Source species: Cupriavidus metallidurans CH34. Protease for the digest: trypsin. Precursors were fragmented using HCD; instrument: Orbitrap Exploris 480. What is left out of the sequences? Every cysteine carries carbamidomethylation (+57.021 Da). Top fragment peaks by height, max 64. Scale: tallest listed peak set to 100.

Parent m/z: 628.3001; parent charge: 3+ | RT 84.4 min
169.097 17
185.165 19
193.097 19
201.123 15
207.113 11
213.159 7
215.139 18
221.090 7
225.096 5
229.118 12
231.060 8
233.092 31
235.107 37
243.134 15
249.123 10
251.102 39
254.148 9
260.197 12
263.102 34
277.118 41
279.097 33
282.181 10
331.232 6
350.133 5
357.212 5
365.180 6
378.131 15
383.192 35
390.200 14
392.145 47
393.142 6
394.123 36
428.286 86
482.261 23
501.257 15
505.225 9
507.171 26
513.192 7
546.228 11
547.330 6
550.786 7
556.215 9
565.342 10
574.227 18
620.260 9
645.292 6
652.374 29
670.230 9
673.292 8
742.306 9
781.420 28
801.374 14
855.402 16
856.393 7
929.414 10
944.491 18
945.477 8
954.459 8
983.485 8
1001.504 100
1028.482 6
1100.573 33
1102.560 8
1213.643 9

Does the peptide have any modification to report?
No modifications to list.

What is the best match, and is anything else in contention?
YDDFELVGYESHPAIK - firm, 99%

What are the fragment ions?
PA internal	169.097
LV-CO internal	185.165
GY-CO internal	193.097
LV internal	213.159
EL-CO internal	215.139
GY internal	221.090
SH internal	225.096
DD internal	231.060
DF-CO internal	235.107
EL internal	243.134
FE-CO internal	249.123
a2	251.102
y2	260.197
DF internal	263.102
FE internal	277.118
b2	279.097
PAI internal	282.181
y3	331.232
GYE internal	350.133
DDF internal	378.131
FEL internal	390.200
DFE internal	392.145
b3	394.123
y4	428.286
y9 2+	501.257
DFEL internal	505.225
DDFE internal	507.171
y10 2+	550.786
y5	565.342
y6	652.374
b5	670.230
y7	781.420
y8	944.491
y9-H2O	983.485
y9	1001.504
y10	1100.573
y11	1213.643

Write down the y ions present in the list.
y2, y3, y4, y5, y6, y7, y8, y9, y10 and y11.